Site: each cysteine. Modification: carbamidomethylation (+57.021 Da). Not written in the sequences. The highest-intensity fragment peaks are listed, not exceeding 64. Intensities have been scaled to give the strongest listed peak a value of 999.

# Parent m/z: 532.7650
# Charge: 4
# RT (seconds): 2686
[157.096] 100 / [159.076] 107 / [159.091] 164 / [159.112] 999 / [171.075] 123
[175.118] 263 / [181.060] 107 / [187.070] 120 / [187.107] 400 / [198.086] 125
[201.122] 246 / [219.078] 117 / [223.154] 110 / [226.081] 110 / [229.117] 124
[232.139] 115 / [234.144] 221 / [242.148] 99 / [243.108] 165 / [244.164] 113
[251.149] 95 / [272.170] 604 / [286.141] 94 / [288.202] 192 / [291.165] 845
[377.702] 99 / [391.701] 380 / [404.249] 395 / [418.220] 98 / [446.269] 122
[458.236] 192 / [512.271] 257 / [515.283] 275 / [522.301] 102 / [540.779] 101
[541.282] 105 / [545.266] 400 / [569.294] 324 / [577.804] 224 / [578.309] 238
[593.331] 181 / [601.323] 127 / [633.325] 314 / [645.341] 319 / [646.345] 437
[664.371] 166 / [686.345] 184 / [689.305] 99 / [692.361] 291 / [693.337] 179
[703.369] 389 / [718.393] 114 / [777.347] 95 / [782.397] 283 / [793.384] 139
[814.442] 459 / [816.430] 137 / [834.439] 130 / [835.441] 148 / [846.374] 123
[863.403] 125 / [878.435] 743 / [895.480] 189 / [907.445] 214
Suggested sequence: M(ox)REIVHIQGGQCGNQIGSK
Match confidence: 99%
Modifications: oxidation on M1
Formula: C86H146N30O29S2
Monoisotopic mass: 2127.0313 Da
Share of listed intensity explained: 38%
Backbone bonds with an ion: 12 of 18
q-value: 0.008
Order not fixed by the main ion series: M1-V5, N14-Q15, S18-K19
Labelled peaks: y2 = 234.144, y3 = 291.165, y4 = 404.249, y6 = 646.345, y7 = 703.369, y8 = 863.403, b5 = 645.341, b6 = 782.397, b6²⁺ = 391.701, b7 = 895.480, b8²⁺ = 512.271, b9²⁺ = 540.779, b10²⁺ = 569.294, b11²⁺ = 633.325, y5-NH3 = 515.283, y7-NH3 = 686.345, y8-NH3 = 846.374, b6-CH4SO = 718.393, QGG internal = 243.108, b9²⁺ 13C = 541.282

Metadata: Proteolysis: trypsin. Acquisition was done on Q Exactive.